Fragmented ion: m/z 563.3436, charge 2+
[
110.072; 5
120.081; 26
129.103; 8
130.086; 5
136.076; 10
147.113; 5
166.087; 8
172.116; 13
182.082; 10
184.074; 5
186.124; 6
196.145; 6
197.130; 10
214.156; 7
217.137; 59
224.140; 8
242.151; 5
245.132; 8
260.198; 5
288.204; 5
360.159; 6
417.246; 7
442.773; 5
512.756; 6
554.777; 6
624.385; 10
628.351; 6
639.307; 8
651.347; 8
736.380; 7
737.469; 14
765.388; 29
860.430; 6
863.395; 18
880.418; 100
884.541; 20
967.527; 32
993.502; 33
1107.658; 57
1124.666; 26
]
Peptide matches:
1) QLFINHILK (prob. 0.99)
Mods: none | Theoretical neutral mass: 1124.6706 Da | Error: +1.8 ppm | Matched intensity: 21% | Bond coverage: 5 of 8 | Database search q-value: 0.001 | Observed mass: 1124.673 Da
Peak labels:
[
110.072; 5 "H immonium"
120.081; 26 "F immonium"
129.103; 8 "y1-H2O"
130.086; 5 "y1-NH3"
136.076; 10 "?"
147.113; 5 "y1"
166.087; 8 "?"
172.116; 13 "?"
182.082; 10 "?"
184.074; 5 "?"
186.124; 6 "?"
196.145; 6 "?"
197.130; 10 "?"
214.156; 7 "a2"
217.137; 59 "?"
224.140; 8 "b2-H2O"
242.151; 5 "b2"
245.132; 8 "?"
260.198; 5 "y2"
288.204; 5 "?"
360.159; 6 "?"
417.246; 7 "?"
442.773; 5 "y7^2+"
512.756; 6 "?"
554.777; 6 "?"
624.385; 10 "y5"
628.351; 6 "?"
639.307; 8 "?"
651.347; 8 "?"
736.380; 7 "b6-NH3"
737.469; 14 "y6"
765.388; 29 "?"
860.430; 6 "?"
863.395; 18 "?"
880.418; 100 "?"
884.541; 20 "y7"
967.527; 32 "?"
993.502; 33 "?"
1107.658; 57 "?"
1124.666; 26 "?"
]

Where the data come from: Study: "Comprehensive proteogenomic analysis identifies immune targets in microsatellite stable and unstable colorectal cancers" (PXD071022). Sample species: Homo sapiens. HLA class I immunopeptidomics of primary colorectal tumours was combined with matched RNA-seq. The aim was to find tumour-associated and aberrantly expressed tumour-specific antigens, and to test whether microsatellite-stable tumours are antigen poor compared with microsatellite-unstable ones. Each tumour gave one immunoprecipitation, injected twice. Digestion protocol: none (no protease). Run on Orbitrap Ascend.